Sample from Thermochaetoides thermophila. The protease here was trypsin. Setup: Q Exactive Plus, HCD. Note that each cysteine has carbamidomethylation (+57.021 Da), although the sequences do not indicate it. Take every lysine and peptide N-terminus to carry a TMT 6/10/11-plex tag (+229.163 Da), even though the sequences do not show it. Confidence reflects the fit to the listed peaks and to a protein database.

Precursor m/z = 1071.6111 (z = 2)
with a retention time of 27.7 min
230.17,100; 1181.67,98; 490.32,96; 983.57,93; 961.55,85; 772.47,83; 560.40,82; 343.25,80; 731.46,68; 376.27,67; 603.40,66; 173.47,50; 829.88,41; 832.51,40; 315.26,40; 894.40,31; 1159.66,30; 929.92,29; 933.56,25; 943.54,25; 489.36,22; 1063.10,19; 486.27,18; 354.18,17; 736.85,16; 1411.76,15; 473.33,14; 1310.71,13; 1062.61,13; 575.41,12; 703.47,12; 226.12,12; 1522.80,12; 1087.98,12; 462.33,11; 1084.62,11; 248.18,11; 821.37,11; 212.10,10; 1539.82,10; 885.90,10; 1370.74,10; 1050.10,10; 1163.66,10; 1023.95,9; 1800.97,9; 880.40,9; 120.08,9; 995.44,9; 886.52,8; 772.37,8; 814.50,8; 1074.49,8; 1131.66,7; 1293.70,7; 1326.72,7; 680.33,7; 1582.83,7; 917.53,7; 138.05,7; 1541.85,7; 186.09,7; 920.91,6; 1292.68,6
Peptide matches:
  IFIQTEPTPNPDALK (99%)
Modifications: only the fixed ones | Molecular formula: C93[13C]8H162N20[15N]2O28 | Monoisotopic mass: 2141.2138 Da | Error: -2.9 ppm | Bond coverage: 13 of 14 | Protein match: Nifu-like protein (CTHT_0002160, G0RZ94) | Position in protein: 72-86 | Organism: Chaetomium thermophilum | Order not shown by the fragments: P11-D12
What each peak is: Imm-F = 120.08, internal PN = 212.10, whole tag = 230.17, a1 = 315.26, b1 = 343.25, y1 = 376.27, a2 = 462.33, y2 = 489.36, b2 = 490.32, y3 = 560.40, a3 = 575.41, b3 = 603.40, a4 = 703.47, b4 = 731.46, y5 = 772.47, b5-H2O = 814.50, b5 = 832.51, y6 = 886.52, a6 = 933.56, b6-H2O = 943.54, b6 = 961.55, y7 = 983.57, parent-H2O++ = 1062.61, parent-NH3++ = 1063.10, y8 = 1084.62, a8 = 1131.66, b8 = 1159.66, y9-H2O = 1163.66, y9 = 1181.67, y10 = 1310.71, b10 = 1370.74, y11 = 1411.76, y12-NH3 = 1522.80, y12 = 1539.82, b12 = 1582.83